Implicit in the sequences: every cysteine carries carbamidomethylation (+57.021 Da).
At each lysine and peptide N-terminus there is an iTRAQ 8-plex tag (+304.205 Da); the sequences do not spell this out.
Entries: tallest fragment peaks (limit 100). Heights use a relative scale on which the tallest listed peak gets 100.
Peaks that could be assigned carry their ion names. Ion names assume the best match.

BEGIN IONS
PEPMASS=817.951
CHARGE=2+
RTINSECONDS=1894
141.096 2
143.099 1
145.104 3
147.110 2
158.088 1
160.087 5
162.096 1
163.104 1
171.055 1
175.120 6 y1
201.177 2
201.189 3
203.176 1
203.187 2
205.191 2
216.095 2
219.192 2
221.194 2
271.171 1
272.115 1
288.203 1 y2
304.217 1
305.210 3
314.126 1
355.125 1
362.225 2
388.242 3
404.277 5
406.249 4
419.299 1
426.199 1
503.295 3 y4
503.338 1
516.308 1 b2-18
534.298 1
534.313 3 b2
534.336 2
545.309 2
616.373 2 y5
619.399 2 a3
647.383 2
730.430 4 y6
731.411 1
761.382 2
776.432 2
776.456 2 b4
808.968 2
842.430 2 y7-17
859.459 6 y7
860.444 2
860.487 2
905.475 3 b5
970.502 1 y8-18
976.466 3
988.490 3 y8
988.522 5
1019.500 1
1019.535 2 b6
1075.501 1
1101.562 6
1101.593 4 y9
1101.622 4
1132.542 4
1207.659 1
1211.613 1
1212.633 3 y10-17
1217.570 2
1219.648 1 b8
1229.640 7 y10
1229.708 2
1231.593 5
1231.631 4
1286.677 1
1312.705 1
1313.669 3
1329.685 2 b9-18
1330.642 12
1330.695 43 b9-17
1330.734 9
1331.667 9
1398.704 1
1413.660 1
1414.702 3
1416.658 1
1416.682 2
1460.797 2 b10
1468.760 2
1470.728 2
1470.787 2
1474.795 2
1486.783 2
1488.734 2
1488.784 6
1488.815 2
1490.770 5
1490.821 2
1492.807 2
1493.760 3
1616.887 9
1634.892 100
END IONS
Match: TQLEENISQLR, confident, 99%
Elemental formula: C62[13C]7H119N20[15N]O24
Monoisotopic mass: 1633.8942 Da
Matched intensity: 26%
Bonds covered: 10 of 10
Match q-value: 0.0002
Source protein: MICOS complex subunit Mic26 (Apoo, Q9DCZ4)
Taxon: Mus musculus
Observed mass: 1633.887 Da
Residues the ladder does not order: none

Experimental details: Species: Mus musculus. Experimental condition: material: cultured fibroblast cells; time: 24 h treatment; medium: DMEM with 10% fetal bovine serum; mixed in run: normal NIH-3T3 and Ras-transformed NIH-3T3 cells treated with vehicle (DMSO), geldanamycin, PU-H71 or pochoxime A. Protease for the digest: trypsin. Instrument for these spectra: TripleTOF 5600.